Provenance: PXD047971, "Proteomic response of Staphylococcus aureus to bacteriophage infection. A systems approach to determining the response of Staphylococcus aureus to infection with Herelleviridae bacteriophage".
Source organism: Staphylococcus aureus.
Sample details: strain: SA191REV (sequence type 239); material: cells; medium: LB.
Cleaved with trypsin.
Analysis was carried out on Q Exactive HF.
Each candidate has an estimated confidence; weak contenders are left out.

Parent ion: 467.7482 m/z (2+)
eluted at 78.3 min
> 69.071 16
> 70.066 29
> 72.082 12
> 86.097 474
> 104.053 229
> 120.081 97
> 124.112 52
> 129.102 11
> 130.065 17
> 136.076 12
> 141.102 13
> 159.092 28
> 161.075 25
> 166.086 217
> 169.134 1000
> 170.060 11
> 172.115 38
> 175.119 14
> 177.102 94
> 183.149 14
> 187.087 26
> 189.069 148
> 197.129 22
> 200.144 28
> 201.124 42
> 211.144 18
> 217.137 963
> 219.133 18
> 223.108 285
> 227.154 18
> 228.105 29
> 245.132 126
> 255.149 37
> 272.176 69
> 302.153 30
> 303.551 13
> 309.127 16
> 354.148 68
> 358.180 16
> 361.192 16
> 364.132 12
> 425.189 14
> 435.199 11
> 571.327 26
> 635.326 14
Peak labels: [(425.19, "y3"), (635.33, "y5"), (129.10, "y1-H2O"), (361.19, "y3-CH4SO"), (571.33, "y5-CH4SO"), (272.18, "a2"), (70.07, "P immonium"), (86.10, "L/I immonium"), (104.05, "M immonium"), (159.09, "W immonium")]
Ranking:
  WIPLM[+15.9949]MK (prob. 0.50)
  WIPLMM[+15.9949]K (prob. 0.40)
Too few site-determining ions to place the modification firmly.
From protein: Probable malate:quinone oxidoreductase 2 (mqo2, P65424)
Taxon: Staphylococcus aureus